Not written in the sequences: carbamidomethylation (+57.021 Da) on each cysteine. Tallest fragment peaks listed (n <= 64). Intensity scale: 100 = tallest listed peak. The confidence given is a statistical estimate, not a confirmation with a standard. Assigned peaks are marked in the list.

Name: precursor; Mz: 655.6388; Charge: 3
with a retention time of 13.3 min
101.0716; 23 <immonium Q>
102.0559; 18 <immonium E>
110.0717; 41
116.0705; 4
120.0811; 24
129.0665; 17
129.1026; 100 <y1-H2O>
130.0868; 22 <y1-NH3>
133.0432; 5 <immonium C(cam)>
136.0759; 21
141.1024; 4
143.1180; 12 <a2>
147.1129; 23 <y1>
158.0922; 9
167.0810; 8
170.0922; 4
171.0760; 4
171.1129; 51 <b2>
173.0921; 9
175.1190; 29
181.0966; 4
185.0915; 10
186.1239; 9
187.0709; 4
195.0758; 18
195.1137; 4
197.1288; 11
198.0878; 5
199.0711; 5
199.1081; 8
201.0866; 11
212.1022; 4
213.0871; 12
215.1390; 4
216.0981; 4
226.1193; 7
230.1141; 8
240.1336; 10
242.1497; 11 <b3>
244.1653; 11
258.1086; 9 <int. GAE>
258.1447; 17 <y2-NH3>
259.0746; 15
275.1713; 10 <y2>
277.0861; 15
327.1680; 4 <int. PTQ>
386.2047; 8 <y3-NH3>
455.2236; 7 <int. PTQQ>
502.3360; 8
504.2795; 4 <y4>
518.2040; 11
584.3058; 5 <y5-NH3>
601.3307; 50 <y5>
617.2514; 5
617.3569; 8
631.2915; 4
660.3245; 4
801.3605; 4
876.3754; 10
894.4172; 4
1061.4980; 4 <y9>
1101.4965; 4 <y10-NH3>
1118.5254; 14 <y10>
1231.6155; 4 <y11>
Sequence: LGAEM(+15.99)ESLGGKCDPTQQK
Certainty: 99%
Other contenders: none found
Chemical formula: C79H133N23O31S2 | Theoretical neutral mass: 1963.8979 Da | Intensity explained: 50% | Bond coverage: 9 of 17 | Protein: Receptor-type tyrosine-protein phosphatase beta (PTPRB, P23467) | Position in protein: 1548-1565 | Species: Homo sapiens | Neutral mass: 1963.895 Da | Stretches of unproven order: L1-G2, E4-S7, G10-D13, T15-Q16

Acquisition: Taxon: Homo sapiens. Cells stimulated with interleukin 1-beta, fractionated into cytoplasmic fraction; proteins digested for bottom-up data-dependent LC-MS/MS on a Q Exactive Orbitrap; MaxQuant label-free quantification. Digestion protease: trypsin. Peptide fragmentation: HCD.